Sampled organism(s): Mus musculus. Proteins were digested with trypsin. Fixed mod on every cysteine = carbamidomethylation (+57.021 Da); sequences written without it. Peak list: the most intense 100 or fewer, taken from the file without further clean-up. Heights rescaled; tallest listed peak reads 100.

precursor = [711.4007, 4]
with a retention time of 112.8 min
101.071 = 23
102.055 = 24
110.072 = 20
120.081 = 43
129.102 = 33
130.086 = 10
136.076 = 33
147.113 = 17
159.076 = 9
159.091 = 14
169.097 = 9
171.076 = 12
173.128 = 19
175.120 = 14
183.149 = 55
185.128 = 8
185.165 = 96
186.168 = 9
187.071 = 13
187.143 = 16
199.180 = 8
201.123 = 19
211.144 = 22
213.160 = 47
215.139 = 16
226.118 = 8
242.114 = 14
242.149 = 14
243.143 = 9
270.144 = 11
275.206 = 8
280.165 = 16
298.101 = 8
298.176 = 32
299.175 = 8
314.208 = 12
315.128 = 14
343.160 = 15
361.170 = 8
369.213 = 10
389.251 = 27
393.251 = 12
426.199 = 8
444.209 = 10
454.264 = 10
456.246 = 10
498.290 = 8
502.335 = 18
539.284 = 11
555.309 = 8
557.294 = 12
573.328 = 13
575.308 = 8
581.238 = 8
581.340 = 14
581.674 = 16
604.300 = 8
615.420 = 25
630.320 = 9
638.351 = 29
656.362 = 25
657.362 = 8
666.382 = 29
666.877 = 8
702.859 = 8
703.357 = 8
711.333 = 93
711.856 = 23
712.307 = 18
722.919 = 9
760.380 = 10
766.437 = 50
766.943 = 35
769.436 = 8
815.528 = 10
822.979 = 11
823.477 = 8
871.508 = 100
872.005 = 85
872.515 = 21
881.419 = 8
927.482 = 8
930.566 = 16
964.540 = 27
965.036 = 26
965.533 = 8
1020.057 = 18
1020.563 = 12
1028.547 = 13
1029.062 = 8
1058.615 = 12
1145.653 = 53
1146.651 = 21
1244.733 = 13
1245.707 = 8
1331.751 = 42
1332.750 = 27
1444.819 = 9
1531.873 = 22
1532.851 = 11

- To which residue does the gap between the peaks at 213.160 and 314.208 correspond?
  A gap of 101.048 fits threonine (T), residue mass 101.048.

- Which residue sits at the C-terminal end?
  It is lysine (K).

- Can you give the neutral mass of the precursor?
  Computed: 2841.574 Da. Method: (m/z − 1.00728) × 4.

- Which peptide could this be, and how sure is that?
  VITSATTLQGEPISISVSQDTVLINKK (prob. 99%)

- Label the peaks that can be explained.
  871.508 (y_16²⁺), 185.165 (a_2), 872.005 (y_16²⁺+i), 183.149 (PI-CO internal), 1145.653 (y_10), 766.437 (y_14²⁺), 213.160 (b_2), 1331.751 (y_12), 766.943 (y_14²⁺+i), 129.102 (y_1-H2O), 298.176 (PIS internal), 666.382 (y_12²⁺), 964.540 (y_18²⁺), 389.251 (y_3), 1332.750 (y_12+i), 965.036 (y_18²⁺+i), 615.420 (y_5), 656.362 (b_7-H2O), 102.055 (imm. E), 101.071 (imm. Q), 1531.873 (y_14), 211.144 (PI internal), 872.515 (y_16²⁺+2i), 1146.651 (y_10+i), 201.123 (IS internal), 173.128 (IS-CO internal), 1020.057 (y_19-NH3²⁺), 502.335 (y_4), 147.113 (y_1), 215.139 (IT internal), 581.674 (y_16³⁺+i), 930.566 (y_8), 280.165 (PIS-H2O internal), 187.143 (IT-CO internal), 242.149 (LQ internal), 315.128 (QGE internal), 581.340 (y_16³⁺), 1244.733 (y_11), 187.071 (GE internal), 573.328 (b_6), 1058.615 (y_9), 314.208 (b_3), 1020.563 (y_19-NH3²⁺+i), 822.979 (y_15²⁺), 454.264 (b_5-H2O), 815.528 (y_7), 130.086 (y_1-NH3), 444.209 (QDTV internal), 186.168 (a_2+i), 159.076 (SA internal), 1444.819 (y_13), 243.143 (NK internal), 722.919 (y_13²⁺), 275.206 (y_2), 769.436 (b_8-H2O), 965.533 (y_18²⁺+2i), 555.309 (b_6-H2O), 657.362 (b_7-H2O+i), 823.477 (y_15²⁺+i), 361.170 (TSAT internal), 498.290 (PISIS internal), 666.877 (y_12²⁺+i)